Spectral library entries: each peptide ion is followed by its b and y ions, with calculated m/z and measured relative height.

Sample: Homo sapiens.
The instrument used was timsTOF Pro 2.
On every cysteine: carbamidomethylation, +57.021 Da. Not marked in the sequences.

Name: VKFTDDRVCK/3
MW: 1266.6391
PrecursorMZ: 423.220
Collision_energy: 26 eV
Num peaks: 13
228.171 768 b2
281.660 397 y4++
339.174 615 y5++
375.239 346 b3
406.212 166 y3
431.725 922 b7++
447.211 307 y7++
520.745 474 y8++
562.313 679 y4
677.340 320 y5
792.367 999 y6
893.415 141 y7
1040.483 640 y8

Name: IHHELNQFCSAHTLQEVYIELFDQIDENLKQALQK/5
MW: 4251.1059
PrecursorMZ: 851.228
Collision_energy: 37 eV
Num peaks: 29
388.209 136 b3
436.722 469 b7++
459.293 333 y4
510.257 247 b8++
517.252 148 b4
536.311 962 y9++
587.351 271 y5
593.825 703 y10++
650.367 358 y11++
669.306 148 b11++
714.396 308 y12++
715.446 284 y6
744.379 259 b6
771.910 530 y13++
788.360 604 b13++
828.530 345 y7
845.444 296 y14++
901.986 148 y15++
966.507 296 y16++
973.452 938 b16++
1019.506 148 b8
1022.987 999 b17++
1023.049 370 y17++
1071.616 271 y9
1104.518 863 b18++
1104.581 160 y18++
1161.060 136 b19++
1186.643 296 y10
1225.582 604 b20++

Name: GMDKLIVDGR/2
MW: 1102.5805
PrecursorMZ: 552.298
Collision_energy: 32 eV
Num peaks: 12
232.140 175 y2
304.096 216 b3
347.167 67 y3
432.191 25 b4
446.236 267 y4
545.275 180 b5
559.320 999 y5
658.359 124 b6
672.404 511 y6
800.499 81 y7
872.455 25 b8
915.526 288 y8

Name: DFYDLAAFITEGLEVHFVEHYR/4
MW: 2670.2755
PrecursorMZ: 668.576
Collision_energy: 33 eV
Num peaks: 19
475.241 931 y3
494.243 593 y7++
541.193 847 b4
543.778 880 y8++
604.284 728 y4
693.352 186 y11++
703.352 762 y5
725.314 169 b6
757.873 169 y12++
796.351 491 b7
808.397 999 y13++
850.421 356 y6
864.939 339 y14++
938.473 169 y15++
943.420 643 b8
973.992 728 y16++
987.480 542 y7
1009.510 169 y17++
1215.591 508 y9